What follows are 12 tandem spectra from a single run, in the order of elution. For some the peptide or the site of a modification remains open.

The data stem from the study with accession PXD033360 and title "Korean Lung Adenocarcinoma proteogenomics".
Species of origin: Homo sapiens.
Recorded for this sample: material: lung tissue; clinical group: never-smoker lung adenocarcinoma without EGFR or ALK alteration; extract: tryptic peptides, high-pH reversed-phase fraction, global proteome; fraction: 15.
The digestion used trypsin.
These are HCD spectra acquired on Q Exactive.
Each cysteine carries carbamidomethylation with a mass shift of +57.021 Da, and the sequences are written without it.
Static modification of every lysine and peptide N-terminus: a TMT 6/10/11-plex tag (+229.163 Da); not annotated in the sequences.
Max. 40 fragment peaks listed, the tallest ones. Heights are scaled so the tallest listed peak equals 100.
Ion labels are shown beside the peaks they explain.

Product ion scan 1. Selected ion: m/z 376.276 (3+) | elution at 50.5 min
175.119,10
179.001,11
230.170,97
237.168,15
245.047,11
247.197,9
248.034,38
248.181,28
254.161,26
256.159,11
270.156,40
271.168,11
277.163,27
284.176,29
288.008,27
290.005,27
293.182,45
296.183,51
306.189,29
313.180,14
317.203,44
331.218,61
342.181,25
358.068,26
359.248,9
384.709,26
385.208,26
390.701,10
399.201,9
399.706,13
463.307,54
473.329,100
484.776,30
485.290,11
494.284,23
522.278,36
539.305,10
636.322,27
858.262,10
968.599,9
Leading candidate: not identified

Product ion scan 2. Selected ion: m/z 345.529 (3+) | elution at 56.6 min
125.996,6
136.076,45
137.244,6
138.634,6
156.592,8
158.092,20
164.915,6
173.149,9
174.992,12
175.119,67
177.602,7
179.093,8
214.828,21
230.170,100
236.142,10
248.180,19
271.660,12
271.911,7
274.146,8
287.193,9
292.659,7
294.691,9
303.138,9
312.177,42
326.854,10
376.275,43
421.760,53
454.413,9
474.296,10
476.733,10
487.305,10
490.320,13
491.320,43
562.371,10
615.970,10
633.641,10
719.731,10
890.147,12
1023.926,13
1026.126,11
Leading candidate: no confident match

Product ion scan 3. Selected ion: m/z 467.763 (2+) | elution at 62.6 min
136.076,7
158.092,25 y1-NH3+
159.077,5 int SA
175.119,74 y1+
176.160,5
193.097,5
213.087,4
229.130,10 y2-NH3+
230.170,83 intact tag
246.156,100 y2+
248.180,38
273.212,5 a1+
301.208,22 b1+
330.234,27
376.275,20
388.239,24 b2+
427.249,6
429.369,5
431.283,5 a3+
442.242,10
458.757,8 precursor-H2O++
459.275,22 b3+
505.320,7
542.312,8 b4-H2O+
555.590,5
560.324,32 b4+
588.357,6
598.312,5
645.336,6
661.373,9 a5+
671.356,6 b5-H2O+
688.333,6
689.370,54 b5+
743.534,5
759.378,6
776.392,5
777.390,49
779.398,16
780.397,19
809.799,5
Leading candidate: ASATEAR
Confidence: very likely, 90%
Alternatives: none close

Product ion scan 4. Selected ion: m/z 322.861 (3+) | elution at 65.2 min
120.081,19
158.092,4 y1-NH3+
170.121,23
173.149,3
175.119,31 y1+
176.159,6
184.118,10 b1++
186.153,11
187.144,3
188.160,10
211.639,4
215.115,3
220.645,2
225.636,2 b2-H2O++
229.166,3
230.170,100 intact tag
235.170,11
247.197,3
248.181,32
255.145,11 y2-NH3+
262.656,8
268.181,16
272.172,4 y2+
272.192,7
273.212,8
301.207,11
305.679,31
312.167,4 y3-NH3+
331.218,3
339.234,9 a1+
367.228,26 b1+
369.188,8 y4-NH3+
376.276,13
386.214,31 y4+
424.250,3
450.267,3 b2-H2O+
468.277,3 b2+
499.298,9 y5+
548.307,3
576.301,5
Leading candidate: HTLGGPR
Confidence: very likely, 85%
Alternatives: something unlisted - long shot, 15%

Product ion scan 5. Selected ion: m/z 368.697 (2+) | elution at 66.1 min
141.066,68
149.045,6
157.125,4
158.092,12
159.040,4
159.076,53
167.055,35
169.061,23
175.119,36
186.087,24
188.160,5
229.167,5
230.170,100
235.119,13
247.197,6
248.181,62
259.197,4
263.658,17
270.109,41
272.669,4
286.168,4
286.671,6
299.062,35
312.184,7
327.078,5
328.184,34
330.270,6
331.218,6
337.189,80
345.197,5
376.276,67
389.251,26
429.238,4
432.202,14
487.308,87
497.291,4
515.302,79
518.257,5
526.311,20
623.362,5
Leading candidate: unknown

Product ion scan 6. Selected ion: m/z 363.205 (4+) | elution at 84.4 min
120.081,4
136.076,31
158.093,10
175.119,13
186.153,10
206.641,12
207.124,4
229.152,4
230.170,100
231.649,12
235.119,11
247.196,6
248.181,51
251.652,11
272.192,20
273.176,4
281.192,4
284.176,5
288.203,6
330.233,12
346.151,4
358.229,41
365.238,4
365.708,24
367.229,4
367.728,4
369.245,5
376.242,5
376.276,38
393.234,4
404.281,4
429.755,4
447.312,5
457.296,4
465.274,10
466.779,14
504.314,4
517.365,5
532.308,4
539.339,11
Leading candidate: no reliable match

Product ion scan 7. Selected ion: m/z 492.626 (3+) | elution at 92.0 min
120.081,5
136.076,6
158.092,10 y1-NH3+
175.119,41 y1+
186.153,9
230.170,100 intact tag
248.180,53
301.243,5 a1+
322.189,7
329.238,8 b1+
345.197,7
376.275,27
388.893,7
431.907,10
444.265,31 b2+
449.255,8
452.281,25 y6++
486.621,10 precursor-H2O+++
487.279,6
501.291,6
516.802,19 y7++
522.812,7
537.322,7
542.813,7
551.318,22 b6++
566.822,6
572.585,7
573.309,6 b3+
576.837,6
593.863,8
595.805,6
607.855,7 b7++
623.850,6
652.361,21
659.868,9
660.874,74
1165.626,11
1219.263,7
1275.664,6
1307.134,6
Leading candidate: VDENGKISR
Confidence: likely, 80%
Alternatives: something unlisted - long shot, 20%

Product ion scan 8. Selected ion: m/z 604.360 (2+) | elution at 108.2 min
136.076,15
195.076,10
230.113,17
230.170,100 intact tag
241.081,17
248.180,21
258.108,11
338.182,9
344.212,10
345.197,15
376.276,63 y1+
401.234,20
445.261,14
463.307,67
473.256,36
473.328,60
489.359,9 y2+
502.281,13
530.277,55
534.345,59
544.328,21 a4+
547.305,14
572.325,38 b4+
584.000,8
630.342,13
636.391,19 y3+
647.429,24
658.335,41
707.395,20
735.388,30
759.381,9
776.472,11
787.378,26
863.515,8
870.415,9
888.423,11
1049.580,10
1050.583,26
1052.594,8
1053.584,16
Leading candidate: GDLGM(ox)LK
Confidence: toss-up, 40%
Alternatives: NGETSLK via the M+1 peak - long shot, 10%; something unlisted - toss-up, 50%
Another sequence also explains some of the peaks.

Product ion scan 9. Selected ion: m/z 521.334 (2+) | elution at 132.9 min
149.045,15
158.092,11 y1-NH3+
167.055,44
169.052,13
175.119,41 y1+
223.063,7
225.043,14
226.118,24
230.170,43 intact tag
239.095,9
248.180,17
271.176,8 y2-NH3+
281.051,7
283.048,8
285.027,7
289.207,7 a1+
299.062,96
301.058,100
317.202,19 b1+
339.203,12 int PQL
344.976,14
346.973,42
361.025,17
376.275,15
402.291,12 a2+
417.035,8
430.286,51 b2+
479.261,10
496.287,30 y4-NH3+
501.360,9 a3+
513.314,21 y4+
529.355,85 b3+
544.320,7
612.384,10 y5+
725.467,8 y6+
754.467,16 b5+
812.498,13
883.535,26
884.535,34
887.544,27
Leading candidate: SLVPQLR
Confidence: likely, 75%
Alternatives: something unlisted - long shot, 25%

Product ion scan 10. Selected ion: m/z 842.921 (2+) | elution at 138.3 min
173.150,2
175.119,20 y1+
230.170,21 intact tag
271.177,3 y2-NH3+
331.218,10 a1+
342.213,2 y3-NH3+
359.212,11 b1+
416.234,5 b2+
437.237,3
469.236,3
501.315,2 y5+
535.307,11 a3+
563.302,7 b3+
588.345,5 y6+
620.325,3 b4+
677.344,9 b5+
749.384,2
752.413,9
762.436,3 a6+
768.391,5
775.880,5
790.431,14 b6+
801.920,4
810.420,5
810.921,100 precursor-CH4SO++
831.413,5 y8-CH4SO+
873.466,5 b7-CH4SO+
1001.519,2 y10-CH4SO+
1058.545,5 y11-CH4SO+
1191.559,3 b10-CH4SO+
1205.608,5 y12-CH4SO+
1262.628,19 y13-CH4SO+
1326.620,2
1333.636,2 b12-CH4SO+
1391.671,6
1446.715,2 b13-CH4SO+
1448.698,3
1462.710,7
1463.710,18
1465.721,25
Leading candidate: EGFGGLM(ox)CSAAAIR
Confidence: near certain, 99%
Alternatives: none close

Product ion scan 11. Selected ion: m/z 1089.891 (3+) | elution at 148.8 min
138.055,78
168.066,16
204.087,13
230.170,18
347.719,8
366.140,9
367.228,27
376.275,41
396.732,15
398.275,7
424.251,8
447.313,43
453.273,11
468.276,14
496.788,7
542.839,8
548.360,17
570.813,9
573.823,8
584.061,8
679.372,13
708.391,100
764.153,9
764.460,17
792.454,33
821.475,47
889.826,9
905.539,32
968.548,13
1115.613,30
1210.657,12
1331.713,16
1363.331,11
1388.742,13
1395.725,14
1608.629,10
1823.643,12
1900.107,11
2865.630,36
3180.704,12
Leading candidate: none found

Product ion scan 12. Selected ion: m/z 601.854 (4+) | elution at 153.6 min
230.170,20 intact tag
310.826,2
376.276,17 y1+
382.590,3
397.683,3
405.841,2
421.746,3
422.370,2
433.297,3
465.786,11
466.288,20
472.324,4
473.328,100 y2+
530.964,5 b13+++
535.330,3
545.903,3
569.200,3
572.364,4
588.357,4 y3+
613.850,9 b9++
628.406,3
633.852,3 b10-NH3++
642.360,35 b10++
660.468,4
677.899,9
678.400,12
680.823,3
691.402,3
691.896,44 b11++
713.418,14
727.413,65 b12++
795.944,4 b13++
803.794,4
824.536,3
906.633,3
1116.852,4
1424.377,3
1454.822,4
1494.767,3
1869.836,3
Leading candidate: ALERLEGVEGVAHIIDPK
Confidence: very likely, 90%
Alternatives: none close